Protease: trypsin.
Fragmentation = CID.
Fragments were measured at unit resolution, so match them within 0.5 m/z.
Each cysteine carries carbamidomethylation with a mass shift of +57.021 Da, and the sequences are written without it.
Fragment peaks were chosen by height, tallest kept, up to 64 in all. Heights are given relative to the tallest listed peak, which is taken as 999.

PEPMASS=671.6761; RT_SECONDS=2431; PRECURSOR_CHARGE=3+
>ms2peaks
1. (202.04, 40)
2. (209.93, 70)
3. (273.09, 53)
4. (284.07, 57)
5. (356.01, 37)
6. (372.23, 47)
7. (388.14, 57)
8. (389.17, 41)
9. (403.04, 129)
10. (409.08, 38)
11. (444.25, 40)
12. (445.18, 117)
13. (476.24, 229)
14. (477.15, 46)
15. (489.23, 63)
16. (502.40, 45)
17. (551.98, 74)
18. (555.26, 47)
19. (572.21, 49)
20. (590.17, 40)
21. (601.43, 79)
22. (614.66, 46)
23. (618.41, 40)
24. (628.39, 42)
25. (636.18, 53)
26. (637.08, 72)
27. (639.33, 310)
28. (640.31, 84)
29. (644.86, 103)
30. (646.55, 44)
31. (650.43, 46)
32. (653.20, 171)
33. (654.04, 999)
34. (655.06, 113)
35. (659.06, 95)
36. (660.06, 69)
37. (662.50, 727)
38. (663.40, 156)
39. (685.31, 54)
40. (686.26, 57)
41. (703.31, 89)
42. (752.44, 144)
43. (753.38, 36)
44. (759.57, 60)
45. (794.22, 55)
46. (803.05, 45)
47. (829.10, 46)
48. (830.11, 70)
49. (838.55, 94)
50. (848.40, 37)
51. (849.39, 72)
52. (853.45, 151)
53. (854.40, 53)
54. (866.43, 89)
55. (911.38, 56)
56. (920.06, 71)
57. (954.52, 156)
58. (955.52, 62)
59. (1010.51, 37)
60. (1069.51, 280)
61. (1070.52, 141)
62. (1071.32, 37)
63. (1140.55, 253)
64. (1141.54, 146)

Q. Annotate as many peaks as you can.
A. {"y3": 409.08, "y8": 911.38, "y9": 1010.51, "y10 2+": 555.26, "y13 2+": 662.50, "b7": 618.41, "b12 2+": 502.40, "b13 2+": 551.98, "b15 2+": 659.06, "b17 2+": 759.57, "b18 2+": 803.05, "b19 2+": 838.55, "b20 2+": 920.06, "y13-H2O 2+": 654.04}

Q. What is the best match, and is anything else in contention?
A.
- AHAPAAVASGAVVVDNSSAYR	0.99

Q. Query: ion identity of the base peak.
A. The m/z 654.04 peak is y13-H2O 2+, meaning the last 13 residues (SGAVVVDNSSAYR), charge 2+ after loss of water.

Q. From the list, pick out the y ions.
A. y3, y8, y9, y10 and y13.

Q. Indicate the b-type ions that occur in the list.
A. b7, b12, b13, b15, b17, b18, b19 and b20.

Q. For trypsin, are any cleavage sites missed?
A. No missed sites.